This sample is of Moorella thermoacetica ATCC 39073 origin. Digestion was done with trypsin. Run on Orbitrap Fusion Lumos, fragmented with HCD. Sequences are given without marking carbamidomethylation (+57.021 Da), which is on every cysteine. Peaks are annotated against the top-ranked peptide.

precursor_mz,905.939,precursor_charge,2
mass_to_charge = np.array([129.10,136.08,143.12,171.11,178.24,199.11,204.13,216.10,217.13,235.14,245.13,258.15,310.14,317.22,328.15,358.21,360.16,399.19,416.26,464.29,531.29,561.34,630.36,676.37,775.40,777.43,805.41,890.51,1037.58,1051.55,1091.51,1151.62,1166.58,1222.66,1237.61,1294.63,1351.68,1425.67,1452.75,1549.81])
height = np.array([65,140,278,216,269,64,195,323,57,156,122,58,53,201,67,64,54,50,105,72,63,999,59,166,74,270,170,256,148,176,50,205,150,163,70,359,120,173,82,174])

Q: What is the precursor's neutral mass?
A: 1809.863 Da, from (m/z − 1.00728) × 2.

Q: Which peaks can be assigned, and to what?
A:
  204.13 y2
  317.22 y3
  464.29 y4
  561.34 y5
  676.37 y6
  805.41 y7
  1051.55 y9
  1166.58 y10
  1237.61 y11
  1294.63 y12
  1425.67 y13
  171.11 b2
  258.15 b3
  129.10 y1-H2O
  143.12 a2
  216.10 int SQ
  217.13 int PF-CO
  245.13 int PF
  358.21 int PFL
  360.16 int DPF

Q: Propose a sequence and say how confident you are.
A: GISQMGADFVEDPFLGK (prob. 99%)
Probable co-eluting peptide: YVPTEANFIFVDIQR (2+), giving y3 416.26, y4 531.29, y5 630.36, y6 777.43, y7 890.51, y8 1037.58, y9 1151.62, y10 1222.66, y12 1452.75